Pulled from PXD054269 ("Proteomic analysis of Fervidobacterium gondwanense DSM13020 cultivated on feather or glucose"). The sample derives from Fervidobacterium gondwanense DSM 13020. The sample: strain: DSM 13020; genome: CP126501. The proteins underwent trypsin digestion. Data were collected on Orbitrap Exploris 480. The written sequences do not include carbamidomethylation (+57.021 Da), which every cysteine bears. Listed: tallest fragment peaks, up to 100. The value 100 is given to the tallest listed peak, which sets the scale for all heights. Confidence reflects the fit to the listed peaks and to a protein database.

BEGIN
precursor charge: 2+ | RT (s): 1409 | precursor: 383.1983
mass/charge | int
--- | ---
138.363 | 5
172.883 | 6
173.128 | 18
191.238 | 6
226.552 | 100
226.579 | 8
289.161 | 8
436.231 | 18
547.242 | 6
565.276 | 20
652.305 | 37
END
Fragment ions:
* 289.161 = y3 +GGR
* 436.231 = y4 +F
* 565.276 = y5 +E
* 652.305 = y6 +S
* 173.128 = a2
Candidate: LSEFGGR
Posterior probability: 99%
Chemical formula: C33H52N10O11; Mass error: +0.4 ppm; Intensity explained: 44%; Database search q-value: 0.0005; Order taken from the database: G5-R7